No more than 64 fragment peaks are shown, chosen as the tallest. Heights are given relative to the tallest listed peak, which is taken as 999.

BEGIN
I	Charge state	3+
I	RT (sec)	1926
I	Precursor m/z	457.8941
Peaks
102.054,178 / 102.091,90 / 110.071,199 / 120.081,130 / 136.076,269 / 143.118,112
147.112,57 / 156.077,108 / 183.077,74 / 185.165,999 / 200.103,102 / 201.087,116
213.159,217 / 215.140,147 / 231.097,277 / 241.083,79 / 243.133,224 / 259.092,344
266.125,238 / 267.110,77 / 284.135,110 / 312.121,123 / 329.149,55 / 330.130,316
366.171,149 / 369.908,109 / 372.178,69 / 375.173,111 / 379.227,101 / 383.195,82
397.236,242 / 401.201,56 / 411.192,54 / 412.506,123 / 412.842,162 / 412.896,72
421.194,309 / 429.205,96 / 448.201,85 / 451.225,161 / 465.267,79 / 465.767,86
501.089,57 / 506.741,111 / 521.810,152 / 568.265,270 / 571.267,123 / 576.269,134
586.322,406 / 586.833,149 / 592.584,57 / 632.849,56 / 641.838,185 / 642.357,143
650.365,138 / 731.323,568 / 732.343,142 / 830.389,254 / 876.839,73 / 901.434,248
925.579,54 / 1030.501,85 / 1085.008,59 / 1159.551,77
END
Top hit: VIEEAVYFHQH
Match confidence: firm
Lower-ranked matches: none
Chemical formula: C64H90N16O18; Measured neutral mass: 1370.660 Da; Order not shown by the fragments: V1-I2
Annotated peaks:
imm E: 102.054
imm H: 110.071
imm F: 120.081
imm Y: 136.076
y1: 156.077
int(EA-18): 183.077
a2: 185.165
int(EA): 201.087
b2: 213.159
int(IE-28): 215.140
int(EE-28): 231.097
int(EE-18): 241.083
int(IE): 243.133
int(EE): 259.092
y2-18: 266.125
y2-17: 267.110
y2: 284.135
int(EEA-18): 312.121
int(EEA): 330.130
y5^2: 366.171
int(IEE): 372.178
y3: 421.194
int(YFH): 448.201
y7^2: 451.225
y8-18^2: 506.741
y4: 568.265
y9-18^2: 571.267
y5: 731.323
y6: 830.389
y7: 901.434

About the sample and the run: Material from Homo sapiens was analysed. The technique used to fragment the peptides was HCD.